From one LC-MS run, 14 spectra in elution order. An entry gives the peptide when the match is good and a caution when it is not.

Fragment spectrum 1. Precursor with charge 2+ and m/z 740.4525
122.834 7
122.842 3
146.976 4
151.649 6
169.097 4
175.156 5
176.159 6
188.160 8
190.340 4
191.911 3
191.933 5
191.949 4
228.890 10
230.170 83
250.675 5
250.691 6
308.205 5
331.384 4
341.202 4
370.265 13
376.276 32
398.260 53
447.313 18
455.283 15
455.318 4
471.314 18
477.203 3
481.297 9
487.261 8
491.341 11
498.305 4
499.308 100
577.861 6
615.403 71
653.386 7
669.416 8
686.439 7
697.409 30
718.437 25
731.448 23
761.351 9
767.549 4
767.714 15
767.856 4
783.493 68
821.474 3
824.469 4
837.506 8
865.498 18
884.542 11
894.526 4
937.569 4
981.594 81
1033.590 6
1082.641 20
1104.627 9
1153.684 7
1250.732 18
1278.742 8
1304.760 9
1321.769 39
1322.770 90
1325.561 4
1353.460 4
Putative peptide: [TMT6plex]-PATPTPAPAAK[TMT6plex] (99%)
Monoisotopic mass: 1478.8863 Da
Cleavages seen: 9 of 10
Ion assignments: 169.097: PA internal, 230.170: intact tag, 370.265: a2, 376.276: y1, 398.260: b2, 447.313: y2, 471.314: a3, 481.297: b3-18, 499.308: b3, 615.403: y4, 669.416: y5-17, 686.439: y5, 697.409: b5, 731.448: precursor-18^2+, 783.493: y6, 837.506: a7, 865.498: b7, 884.542: y7, 981.594: y8, 1033.590: b9, 1082.641: y9, 1104.627: b10, 1153.684: y10

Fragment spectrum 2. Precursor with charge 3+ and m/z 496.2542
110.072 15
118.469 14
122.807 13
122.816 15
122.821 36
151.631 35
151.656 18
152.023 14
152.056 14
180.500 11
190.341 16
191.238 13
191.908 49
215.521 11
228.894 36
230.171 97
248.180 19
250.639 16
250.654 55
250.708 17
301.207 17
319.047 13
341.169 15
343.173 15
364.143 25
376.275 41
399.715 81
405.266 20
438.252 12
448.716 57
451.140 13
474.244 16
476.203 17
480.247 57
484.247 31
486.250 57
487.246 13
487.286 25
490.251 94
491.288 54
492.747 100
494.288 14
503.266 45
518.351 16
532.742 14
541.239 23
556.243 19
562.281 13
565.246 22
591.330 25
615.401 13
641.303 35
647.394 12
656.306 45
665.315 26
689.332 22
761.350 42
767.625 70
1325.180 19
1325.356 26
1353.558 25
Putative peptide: [TMT6plex]-ASDADIEAAK[TMT6plex] + a calcium ion in place of two protons (+37.947 Da) (site open) (90%)
Ion assignments: 230.171: intact tag, 301.207: b1, 343.173: y4^2+, 376.275: y1, 399.715: y5^2+, 448.716: y6-17^2+, 490.251: precursor-18^3+, 492.747: y7^2+, 503.266: b3, 518.351: y3, 689.332: b5

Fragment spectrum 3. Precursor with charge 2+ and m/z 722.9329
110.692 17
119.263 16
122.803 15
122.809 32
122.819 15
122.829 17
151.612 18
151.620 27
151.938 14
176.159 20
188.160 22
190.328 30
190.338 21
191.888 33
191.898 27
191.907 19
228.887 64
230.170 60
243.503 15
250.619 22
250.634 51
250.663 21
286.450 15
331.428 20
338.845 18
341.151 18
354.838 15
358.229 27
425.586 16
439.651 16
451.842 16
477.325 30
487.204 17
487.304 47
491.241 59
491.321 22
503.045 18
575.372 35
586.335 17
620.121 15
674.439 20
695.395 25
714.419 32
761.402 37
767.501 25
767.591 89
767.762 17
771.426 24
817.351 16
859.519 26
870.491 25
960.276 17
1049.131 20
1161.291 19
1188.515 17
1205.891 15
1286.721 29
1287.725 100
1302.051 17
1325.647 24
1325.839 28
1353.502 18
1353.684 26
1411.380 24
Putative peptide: [TMT6plex]-QLN[Deamidated]NAVAGAK[TMT6plex] (25%)
Ion assignments: 230.170: intact tag, 358.229: b1, 487.304: y3-17, 575.372: y4, 586.335: b3, 674.439: y5, 714.419: precursor-17^2+, 771.426: b5, 859.519: y7, 870.491: b6

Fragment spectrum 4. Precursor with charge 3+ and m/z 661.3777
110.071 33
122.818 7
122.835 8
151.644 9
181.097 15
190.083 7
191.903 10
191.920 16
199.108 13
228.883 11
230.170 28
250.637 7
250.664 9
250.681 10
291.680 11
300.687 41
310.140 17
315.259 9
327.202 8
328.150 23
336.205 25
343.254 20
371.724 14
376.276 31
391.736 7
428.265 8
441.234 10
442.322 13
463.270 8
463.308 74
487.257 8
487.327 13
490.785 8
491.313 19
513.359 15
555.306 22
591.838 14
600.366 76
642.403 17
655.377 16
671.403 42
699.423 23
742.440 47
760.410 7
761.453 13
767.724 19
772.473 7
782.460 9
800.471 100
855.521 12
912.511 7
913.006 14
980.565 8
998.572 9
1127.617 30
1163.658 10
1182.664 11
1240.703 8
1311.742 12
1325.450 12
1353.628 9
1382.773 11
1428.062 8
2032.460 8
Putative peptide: [TMT6plex]-IVAEGTPTELAAHSK[TMT6plex] (90%)
Monoisotopic mass: 1981.1250 Da
Cleavages seen: 13 of 14
Ion assignments: 110.071: imm. H, 181.097: TP-18 internal, 199.108: TP internal, 230.170: intact tag, 291.680: y3-18^2+, 300.687: y3^2+, 310.140: PTE-18 internal, 315.259: a1, 327.202: y4-18^2+, 328.150: PTE internal, 336.205: y4^2+, 343.254: b1, 371.724: y5^2+, 376.276: y1, 428.265: y6^2+, 441.234: PTEL internal, 442.322: b2, 463.308: y2, 513.359: b3, 591.838: y9^2+, 600.366: y3, 642.403: b4, 655.377: precursor-18^3+, 671.403: y4, 699.423: b5, 742.440: y5, 772.473: a6, 782.460: b6-18, 800.471: b6, 855.521: y6, 980.565: b8-18, 998.572: b8, 1127.617: b9, 1182.664: y9, 1240.703: b10, 1311.742: b11, 1382.773: b12

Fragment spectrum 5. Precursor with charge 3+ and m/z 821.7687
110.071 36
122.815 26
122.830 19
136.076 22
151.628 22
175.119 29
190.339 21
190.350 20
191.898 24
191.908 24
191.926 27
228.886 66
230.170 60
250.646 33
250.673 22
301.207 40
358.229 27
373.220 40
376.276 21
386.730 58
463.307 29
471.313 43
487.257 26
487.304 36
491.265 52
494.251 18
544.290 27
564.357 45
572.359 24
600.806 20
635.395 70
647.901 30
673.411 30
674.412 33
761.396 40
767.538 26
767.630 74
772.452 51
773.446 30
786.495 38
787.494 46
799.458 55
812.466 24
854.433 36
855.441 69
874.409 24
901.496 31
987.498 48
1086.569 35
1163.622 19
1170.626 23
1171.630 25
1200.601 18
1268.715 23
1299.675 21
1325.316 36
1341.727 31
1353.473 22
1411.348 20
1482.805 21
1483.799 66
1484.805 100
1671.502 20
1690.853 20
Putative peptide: [TMT6plex]-NAEQDSLVGGVYVEHATSK[TMT6plex] via the M+1 peak (98%)
Monoisotopic mass: 2461.2855 Da
Cleavages seen: 12 of 18
Ion assignments: 110.071: imm. H, 136.076: imm. Y, 230.170: intact tag, 376.276: y1, 386.730: y5^2+, 463.307: y2, 544.290: b3, 564.357: y3, 635.395: y4, 772.452: y5, 874.409: b6, 901.496: y6, 987.498: b7, 1086.569: b8, 1163.622: y8, 1200.601: b10, 1299.675: b11, 1690.853: b14

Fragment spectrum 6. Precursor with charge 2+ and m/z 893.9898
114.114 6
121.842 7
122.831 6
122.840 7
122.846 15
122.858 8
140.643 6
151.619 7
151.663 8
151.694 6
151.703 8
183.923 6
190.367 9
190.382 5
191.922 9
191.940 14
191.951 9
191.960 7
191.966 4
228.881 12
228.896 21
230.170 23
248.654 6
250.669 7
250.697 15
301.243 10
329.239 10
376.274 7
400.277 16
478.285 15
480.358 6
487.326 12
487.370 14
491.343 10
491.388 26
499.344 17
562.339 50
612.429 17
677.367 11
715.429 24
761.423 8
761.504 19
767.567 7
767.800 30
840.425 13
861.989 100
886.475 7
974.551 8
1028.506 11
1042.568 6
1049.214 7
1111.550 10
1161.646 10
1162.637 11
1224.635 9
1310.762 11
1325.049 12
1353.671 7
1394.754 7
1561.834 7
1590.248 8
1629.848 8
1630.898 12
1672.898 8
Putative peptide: [TMT6plex]-VAVLM[Oxidation]STYN[Deamidated]GEK[TMT6plex] (99%)
Monoisotopic mass: 1785.9588 Da
Cleavages seen: 9 of 11
Species: Lacticaseibacillus rhamnosus
Ion assignments: 230.170: intact tag, 301.243: a1, 329.239: b1, 376.274: y1, 400.277: b2, 499.344: b3, 562.339: y3, 612.429: b4, 677.367: y4, 840.425: y5, 861.989: precursor-64^2+, 1028.506: y7, 1111.550: y8-64, 1224.635: y9-64

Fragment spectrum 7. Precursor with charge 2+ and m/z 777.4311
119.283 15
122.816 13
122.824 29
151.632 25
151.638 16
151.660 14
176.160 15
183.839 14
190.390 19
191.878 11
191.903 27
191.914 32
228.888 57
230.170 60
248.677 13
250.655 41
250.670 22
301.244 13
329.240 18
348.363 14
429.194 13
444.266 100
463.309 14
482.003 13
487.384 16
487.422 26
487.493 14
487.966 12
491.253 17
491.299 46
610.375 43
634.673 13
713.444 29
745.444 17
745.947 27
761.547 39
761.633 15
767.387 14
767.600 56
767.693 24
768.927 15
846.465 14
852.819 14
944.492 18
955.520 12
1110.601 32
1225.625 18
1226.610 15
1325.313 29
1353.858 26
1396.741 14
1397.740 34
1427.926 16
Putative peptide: [TMT6plex]-VN[Deamidated]GNTIDFSK[TMT6plex] (35%)
Ion assignments: 230.170: intact tag, 301.244: a1, 329.240: b1, 444.266: b2, 463.309: y2, 610.375: y3, 768.927: precursor-17^2+, 944.492: b7, 1110.601: y8, 1225.625: y9

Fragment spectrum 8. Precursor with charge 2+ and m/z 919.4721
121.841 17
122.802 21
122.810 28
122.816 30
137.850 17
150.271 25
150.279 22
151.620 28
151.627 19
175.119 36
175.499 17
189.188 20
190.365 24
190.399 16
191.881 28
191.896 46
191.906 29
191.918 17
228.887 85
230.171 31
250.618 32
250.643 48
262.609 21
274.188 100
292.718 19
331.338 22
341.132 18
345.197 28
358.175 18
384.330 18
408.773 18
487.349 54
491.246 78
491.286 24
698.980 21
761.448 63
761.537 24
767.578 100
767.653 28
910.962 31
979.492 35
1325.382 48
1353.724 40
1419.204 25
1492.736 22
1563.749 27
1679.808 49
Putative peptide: [TMT6plex]-DGTSEFLLNNQDVR via the M+1 peak (70%)
Ion assignments: 175.119: y1, 230.171: intact tag, 274.188: y2, 345.197: b1, 979.492: b7, 1492.736: y13, 1563.749: b12

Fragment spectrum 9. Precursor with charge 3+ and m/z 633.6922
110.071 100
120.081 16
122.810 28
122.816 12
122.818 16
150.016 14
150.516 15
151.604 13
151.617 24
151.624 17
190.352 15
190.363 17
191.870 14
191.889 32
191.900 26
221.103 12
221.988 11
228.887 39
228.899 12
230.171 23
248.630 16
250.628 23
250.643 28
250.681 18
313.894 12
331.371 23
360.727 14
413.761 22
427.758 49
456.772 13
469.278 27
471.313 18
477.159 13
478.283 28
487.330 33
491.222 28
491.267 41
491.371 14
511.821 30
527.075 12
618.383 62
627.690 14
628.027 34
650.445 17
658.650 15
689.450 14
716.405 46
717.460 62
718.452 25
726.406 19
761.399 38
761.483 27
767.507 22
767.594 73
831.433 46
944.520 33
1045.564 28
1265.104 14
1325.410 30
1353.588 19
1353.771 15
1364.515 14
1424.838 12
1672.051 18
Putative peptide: [TMT6plex]-LQFVHTLN[Deamidated]GSGLAVGR (90%)
Monoisotopic mass: 1898.0577 Da
Cleavages seen: 6 of 15
Species: Lacticaseibacillus rhamnosus
Ion assignments: 110.071: imm. H, 120.081: imm. F, 230.171: intact tag, 427.758: b5^2+, 469.278: b6-18^2+, 471.313: b2, 478.283: b6^2+, 618.383: b3, 627.690: precursor-18^3+, 716.405: y8, 831.433: y9, 944.520: y10, 1045.564: y11

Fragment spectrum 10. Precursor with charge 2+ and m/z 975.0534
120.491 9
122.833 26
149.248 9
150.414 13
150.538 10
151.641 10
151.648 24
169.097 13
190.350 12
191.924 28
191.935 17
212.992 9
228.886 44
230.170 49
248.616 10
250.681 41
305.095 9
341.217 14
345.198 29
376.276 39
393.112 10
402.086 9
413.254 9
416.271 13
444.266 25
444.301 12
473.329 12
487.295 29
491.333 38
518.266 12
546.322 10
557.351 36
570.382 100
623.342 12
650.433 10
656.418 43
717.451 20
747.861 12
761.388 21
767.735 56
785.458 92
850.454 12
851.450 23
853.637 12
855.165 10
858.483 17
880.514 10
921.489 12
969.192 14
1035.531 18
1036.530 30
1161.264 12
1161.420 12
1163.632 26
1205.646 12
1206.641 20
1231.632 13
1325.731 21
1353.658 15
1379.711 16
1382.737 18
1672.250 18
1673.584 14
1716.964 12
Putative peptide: [TMT6plex]-DVLVEPEGYFPPK[TMT6plex] via the M+1 peak (99%)
Monoisotopic mass: 1947.0759 Da
Cleavages seen: 10 of 12
Species: Lacticaseibacillus rhamnosus
Ion assignments: 230.170: intact tag, 345.198: b1, 376.276: y1, 416.271: a2, 444.266: b2, 473.329: y2, 557.351: b3, 570.382: y3, 656.418: b4, 717.451: y4, 785.458: b5, 880.514: y5, 1163.632: y8, 1231.632: b9

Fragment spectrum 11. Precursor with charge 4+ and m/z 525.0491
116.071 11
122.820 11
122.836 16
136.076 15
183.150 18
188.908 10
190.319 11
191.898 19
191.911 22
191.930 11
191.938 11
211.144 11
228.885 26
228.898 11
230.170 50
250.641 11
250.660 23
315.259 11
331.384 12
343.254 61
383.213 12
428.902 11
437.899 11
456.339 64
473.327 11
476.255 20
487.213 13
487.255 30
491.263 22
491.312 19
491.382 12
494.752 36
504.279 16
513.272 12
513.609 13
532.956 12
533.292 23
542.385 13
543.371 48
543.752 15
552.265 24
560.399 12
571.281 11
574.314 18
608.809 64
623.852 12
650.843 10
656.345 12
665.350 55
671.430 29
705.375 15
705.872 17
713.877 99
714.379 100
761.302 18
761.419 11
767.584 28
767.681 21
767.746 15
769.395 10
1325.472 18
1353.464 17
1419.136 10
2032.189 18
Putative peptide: [TMT6plex]-IISQPIIDVYQSK[TMT6plex]P and a calcium ion in place of two protons (+37.947 Da), position not fixed by the fragments (90%)
Species: Lacticaseibacillus rhamnosus
Ion assignments: 116.071: y1, 136.076: imm. Y, 230.170: intact tag, 315.259: a1, 343.254: b1, 456.339: b2, 473.327: y2, 543.371: b3, 543.752: y7-17^2+, 552.265: y7^2+, 608.809: y8^2+, 656.345: y9-18^2+, 665.350: y9^2+, 671.430: b4, 713.877: y10^2+, 714.379: y10^2+ iso1, 769.395: y11-17^2+

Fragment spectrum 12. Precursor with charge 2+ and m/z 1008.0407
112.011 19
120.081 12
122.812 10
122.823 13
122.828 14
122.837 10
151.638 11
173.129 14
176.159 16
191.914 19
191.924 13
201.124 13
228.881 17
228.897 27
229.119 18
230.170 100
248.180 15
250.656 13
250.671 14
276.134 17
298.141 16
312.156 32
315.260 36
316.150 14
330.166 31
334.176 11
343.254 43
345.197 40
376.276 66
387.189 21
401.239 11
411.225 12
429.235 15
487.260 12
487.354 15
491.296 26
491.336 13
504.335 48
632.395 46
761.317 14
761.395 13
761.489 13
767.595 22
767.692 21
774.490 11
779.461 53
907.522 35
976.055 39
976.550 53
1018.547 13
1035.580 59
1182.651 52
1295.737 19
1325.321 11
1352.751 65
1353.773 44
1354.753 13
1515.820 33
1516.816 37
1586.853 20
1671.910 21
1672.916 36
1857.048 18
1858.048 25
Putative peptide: LDTVAYGLFQQFQQK[TMT6plex] (99%)
Monoisotopic mass: 2014.0727 Da
Cleavages seen: 13 of 14
Species: Lacticaseibacillus rhamnosus
Ion assignments: 120.081: imm. F, 201.124: a2, 229.119: b2, 230.170: intact tag, 298.141: DTV-18 internal, 312.156: b3-18, 316.150: DTV internal, 330.166: b3, 334.176: VAY internal, 376.276: y1, 387.189: DTVA internal, 401.239: a4, 411.225: b4-18, 429.235: b4, 504.335: y2, 632.395: y3, 779.461: y4, 907.522: y5, 1018.547: y6-17, 1035.580: y6, 1182.651: y7, 1295.737: y8, 1352.751: y9, 1515.820: y10, 1516.816: y10 iso1, 1586.853: y11

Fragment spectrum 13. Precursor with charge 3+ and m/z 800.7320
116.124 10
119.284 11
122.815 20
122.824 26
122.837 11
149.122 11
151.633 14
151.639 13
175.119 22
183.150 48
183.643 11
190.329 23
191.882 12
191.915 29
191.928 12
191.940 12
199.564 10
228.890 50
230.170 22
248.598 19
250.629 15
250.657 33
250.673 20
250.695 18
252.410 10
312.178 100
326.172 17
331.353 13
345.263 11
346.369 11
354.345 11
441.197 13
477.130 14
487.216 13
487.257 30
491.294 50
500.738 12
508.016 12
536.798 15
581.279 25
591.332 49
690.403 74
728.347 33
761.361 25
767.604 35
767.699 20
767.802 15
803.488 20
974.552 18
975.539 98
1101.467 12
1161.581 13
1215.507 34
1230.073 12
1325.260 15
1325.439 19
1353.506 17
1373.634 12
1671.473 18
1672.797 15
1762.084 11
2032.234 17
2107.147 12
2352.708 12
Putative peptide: [TMT6plex]-VFN[Deamidated]VLGDPIDDGEAFGPDHR (90%)
Monoisotopic mass: 2399.1596 Da
Cleavages seen: 9 of 19
Species: Lacticaseibacillus rhamnosus
Ion assignments: 175.119: y1, 230.170: intact tag, 312.178: y2, 326.172: DPI internal, 441.197: DPID internal, 581.279: y5, 591.332: b3, 690.403: b4, 728.347: y6, 803.488: b5, 975.539: b7, 1215.507: y11

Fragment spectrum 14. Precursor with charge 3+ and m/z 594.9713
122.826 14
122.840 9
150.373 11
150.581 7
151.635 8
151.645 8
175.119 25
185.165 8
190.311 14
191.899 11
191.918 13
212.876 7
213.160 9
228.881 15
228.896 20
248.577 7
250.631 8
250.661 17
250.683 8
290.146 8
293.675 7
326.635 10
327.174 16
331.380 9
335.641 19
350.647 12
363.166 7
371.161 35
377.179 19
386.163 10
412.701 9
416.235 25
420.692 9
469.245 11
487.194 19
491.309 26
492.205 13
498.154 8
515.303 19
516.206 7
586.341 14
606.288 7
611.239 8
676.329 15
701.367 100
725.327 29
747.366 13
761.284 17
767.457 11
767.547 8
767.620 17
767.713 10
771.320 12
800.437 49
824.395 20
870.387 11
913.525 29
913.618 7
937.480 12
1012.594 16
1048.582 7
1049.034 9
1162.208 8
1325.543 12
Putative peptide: [TMT6plex]-ADVADVLVAALDSDR plus an aluminium ion in place of three protons (+23.958 Da), site not determined (90%)
Ion assignments: 175.119: y1, 290.146: y2, 350.647: y6^2+, 377.179: y3, 386.163: y7^2+, 416.235: b2, 498.154: y4-18, 515.303: b3, 586.341: b4, 611.239: y5-18, 701.367: b5, 771.320: y7, 800.437: b6, 870.387: y8, 913.525: b7, 1012.594: b8

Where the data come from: The sample material stems from Lacticaseibacillus rhamnosus. The sample: strain: BS-Pro-8 (KCTC 15876BP); material: bacterial vesicles (extracellular vesicles and cell-derived vesicles, pooled); method: TMT 6-plex, nano-LC C18, Orbitrap Exploris 480; tmt channels: extracellular vesicles and cell-derived vesicles. The proteins had been digested by trypsin. Ions fragmented via HCD.